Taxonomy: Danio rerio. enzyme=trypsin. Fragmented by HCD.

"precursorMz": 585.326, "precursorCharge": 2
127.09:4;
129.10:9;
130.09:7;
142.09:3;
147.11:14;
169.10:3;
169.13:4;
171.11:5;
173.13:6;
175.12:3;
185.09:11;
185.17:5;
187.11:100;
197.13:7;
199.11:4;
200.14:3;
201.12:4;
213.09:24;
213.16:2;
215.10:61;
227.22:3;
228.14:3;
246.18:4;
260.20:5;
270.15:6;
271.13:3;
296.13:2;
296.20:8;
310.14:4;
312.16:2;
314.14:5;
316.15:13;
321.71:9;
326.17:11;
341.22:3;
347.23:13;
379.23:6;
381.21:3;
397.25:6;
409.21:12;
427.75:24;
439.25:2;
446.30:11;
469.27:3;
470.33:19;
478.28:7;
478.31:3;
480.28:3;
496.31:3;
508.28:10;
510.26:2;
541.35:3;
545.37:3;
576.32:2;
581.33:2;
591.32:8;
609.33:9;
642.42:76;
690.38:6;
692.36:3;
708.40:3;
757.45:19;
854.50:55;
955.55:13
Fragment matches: 147.11 = y1 +K, 246.18 = y2 +V, 347.23 = y3 +T, 446.30 = y4 +V, 545.37 = y5 +V, 642.42 = y6 +P, 321.71 = y6++, 757.45 = y7 +D, 854.50 = y8 +P, 427.75 = y8++, 955.55 = y9 +T, 478.28 = y9++, 215.10 = b2 +DV, 316.15 = b3 +T, 129.10 = y1-H2O, 130.09 = y1-NH3, 469.27 = y9-H2O++, 187.11 = a2, 576.32 = p-H2O++, 169.13 = int(PV-CO), 171.11 = int(TP-CO), 173.13 = int(VT-CO), 185.09 = int(PD-CO), 197.13 = int(PV), 199.11 = int(TP), 201.12 = int(VT), 213.09 = int(PD), 296.13 = int(TPD-H2O), 296.20 = int(PVV), 310.14 = int(PDP), 312.16 = int(DPV), 314.14 = int(TPD), 397.25 = int(PVVT), 409.21 = int(PDPV), 496.31 = int(PVVTV), 508.28 = int(PDPVV), 609.33 = int(PDPVVT)
Plausible peptides:
- DVTPDPVVTVK | 99%
PTMs: none
Matched intensity: 83%
Backbone bonds with an ion: 9 of 10
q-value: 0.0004
Precursor neutral mass: 1168.637 Da